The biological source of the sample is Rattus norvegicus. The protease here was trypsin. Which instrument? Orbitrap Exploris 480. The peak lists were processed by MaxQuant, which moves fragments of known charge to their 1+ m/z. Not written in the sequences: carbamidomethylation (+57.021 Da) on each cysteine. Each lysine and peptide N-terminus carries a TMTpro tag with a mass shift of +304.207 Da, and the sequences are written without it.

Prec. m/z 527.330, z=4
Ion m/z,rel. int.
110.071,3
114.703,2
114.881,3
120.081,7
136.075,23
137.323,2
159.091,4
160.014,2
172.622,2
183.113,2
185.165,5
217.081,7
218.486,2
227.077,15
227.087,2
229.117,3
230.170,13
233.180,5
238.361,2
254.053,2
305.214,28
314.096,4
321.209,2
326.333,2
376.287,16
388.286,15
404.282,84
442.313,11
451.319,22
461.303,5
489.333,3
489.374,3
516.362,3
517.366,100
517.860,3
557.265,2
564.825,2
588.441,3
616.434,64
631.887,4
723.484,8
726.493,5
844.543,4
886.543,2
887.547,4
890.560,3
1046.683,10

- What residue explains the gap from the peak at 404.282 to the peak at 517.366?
  The interval measures 113.084 and matches leucine or isoleucine (L/I), residue mass 113.084.

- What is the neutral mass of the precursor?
  2105.291 Da, from (m/z − 1.00728) × 4.

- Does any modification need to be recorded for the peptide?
  No modification to report.

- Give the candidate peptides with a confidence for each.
    VLVLDTDYKK (prob. 0.99)

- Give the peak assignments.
  136.08 imm Y, 217.08 internal DT, 229.12 internal LD, 305.21 whole tag, 376.29 a1, 404.28 b1, 442.31 y2++, 451.32 y1, 489.37 a2, 517.37 b2, 588.44 a3, 616.43 b3, 631.89 y5++, 844.54 b5, 1046.68 y3

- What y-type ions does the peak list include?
  y1, y2, y3 and y5.

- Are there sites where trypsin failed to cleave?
  The count is 1, after K9.

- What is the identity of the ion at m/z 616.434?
  The ion b3 accounts for m/z 616.434: the first 3 residues (VLV), charge 1+.

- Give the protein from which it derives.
  Beta-lactoglobulin (LGB, P02754, Bos taurus), residues 108 to 117.